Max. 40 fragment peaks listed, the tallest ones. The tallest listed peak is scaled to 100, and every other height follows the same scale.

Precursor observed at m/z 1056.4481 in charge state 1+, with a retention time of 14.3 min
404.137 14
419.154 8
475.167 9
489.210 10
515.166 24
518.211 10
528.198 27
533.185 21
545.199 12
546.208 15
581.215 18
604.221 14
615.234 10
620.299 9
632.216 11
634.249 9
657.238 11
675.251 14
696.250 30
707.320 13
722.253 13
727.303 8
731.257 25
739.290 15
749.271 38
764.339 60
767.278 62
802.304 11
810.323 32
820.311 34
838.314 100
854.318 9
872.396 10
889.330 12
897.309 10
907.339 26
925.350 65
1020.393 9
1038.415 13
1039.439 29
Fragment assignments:
y7: 620.299
y8 +S: 707.320
y9 +G: 764.339
b6: 581.215
b7 +D: 696.250
b8 +A: 767.278
b9 +A: 838.314
b10 +S: 925.350
b8-H2O: 749.271
b9-H2O: 820.311
b10-H2O: 907.339
a8: 739.290
a9: 810.323
p-H2O: 1038.415
p-NH3: 1039.439
Possible peptides:
1. YEGSGSDAASL 0.99
Chemical formula: C43H65N11O20; Calculated monoisotopic mass: 1055.4407 Da; Error: +0.1 ppm; Share of listed intensity explained: 62%; Backbone bonds with an ion: 8 of 10; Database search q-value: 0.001; Protein: Cadherin-3 (CDH3, P22223); Protein's organism: Homo sapiens

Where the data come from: The sample derives from Homo sapiens. Sample details: material: pleural effusion cells; clinical group: epithelioid malignant pleural mesothelioma; extract: HLA class I peptides (W6/32 immunoprecipitation). The spectra come from peptides that were not subjected to protease digestion. These spectra were measured on Bruker Daltonics timsTOF series.